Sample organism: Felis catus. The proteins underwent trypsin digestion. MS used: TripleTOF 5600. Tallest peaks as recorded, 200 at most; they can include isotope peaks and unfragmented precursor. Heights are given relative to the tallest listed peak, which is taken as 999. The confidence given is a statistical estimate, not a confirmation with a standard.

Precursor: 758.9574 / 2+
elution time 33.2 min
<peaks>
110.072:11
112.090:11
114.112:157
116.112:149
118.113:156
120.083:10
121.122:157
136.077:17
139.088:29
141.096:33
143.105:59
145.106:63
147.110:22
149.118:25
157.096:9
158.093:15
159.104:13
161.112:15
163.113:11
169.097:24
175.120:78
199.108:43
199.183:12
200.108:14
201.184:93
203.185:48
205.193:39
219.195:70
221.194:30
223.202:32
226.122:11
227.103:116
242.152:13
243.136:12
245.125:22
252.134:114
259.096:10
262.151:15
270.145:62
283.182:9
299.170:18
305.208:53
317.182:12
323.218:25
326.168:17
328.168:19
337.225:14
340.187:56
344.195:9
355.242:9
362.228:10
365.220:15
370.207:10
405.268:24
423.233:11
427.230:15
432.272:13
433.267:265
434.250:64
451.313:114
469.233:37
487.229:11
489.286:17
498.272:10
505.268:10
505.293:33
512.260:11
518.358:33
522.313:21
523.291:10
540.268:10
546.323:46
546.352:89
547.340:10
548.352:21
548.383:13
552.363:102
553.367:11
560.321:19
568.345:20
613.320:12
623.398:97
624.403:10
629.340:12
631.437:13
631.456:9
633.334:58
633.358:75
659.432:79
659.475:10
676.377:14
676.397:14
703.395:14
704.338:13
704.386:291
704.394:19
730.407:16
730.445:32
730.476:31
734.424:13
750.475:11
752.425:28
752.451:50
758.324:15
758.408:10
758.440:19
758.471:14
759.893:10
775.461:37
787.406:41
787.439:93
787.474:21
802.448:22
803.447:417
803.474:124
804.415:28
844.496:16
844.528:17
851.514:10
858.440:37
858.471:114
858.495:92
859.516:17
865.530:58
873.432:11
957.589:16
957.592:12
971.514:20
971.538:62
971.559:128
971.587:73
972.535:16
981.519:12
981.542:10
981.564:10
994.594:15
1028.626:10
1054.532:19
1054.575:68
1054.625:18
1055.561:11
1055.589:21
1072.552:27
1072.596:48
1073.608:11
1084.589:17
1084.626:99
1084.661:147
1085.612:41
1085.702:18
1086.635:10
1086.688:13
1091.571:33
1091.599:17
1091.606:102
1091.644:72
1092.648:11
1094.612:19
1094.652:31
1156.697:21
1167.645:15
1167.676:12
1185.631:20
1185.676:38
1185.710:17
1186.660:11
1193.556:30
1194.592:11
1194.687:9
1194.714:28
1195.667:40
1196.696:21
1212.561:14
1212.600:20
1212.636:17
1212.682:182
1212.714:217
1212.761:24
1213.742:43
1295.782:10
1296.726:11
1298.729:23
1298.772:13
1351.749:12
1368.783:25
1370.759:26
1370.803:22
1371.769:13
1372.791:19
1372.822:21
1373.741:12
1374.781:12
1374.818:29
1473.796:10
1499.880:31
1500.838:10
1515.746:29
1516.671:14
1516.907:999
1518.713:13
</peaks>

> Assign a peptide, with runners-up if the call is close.
(+304.21)-QLLAGGIAGAVSR
Certainty: 99%

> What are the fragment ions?
reporter ion (114.112) | reporter ion (116.112) | reporter ion (118.113) | reporter ion (121.122) | y1-NH3 (158.093) | y1 (175.120) | y2-NH3 (245.125) | y2 (262.151) | y3-NH3 (344.195) | a1 (405.268) | b1 (433.267) | y5 (489.286) | a2 (518.358) | b2 (546.352) | y6 (560.321) | a3 (631.437) | b3 (659.432) | y8 (730.407) | b4 (730.476) | y9 (787.439) | b6 (844.528) | y10 (858.471) | b7 (957.592) | y11 (971.559) | b8 (1028.626) | y12 (1084.661) | b10 (1156.697) | parent (1516.907)

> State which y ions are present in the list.
y1, y2, y5, y6, y8, y9, y10, y11 and y12.

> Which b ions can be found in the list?
b1, b2, b3, b4, b6, b7, b8 and b10.

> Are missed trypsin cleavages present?
Missed sites: 0.

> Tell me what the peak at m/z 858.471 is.
Peak m/z 858.471 -> y10: the last 10 residues (AGGIAGAVSR), charge 1+.